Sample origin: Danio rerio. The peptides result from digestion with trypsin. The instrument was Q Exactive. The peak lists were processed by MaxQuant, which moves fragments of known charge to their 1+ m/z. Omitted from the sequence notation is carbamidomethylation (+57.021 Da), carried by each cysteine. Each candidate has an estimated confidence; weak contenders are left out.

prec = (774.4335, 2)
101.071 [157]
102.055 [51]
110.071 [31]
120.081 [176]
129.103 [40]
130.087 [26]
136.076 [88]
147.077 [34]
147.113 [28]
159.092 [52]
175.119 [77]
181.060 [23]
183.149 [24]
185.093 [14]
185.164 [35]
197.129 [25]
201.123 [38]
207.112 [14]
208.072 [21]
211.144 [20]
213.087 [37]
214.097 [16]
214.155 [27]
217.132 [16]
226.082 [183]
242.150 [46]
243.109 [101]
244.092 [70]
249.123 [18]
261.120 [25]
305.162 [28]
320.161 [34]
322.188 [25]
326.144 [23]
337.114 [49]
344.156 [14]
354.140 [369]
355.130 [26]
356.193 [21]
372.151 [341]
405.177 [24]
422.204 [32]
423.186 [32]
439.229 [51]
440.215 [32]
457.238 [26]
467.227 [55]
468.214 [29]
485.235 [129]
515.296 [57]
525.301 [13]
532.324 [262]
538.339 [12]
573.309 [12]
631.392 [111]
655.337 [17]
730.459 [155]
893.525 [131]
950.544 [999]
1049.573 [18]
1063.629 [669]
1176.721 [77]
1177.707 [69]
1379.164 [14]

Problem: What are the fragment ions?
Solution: 175.119 (y(1) +R), 322.188 (y(2) +F), 532.324 (y(4) +PI), 631.392 (y(5) +V), 730.459 (y(6) +V), 893.525 (y(7) +Y), 950.544 (y(8) +G), 1063.629 (y(9) +I), 1176.721 (y(10) +I), 244.092 (b(2) +EN), 372.151 (b(3) +Q), 485.235 (b(4) +I), 655.337 (b(6) +IG), 305.162 (y(2)-NH3), 515.296 (y(4)-NH3), 226.082 (b(2)-H2O), 354.140 (b(3)-H2O), 467.227 (b(4)-H2O), 102.055 (a(1)), 344.156 (a(3)), 457.238 (a(4)), 183.149 (internal-PI-CO), 197.129 (internal-VP), 211.144 (internal-PI), 214.155 (internal-QI-CO), 242.150 (internal-QI), 243.109 (internal-NQ), 320.161 (internal-GYV), 356.193 (internal-NQI), 101.071 (immonium Q), 120.081 (immonium F), 136.076 (immonium Y)

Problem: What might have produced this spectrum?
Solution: ENQIIGYVVPIFR
Probability: 0.99
Runners-up: -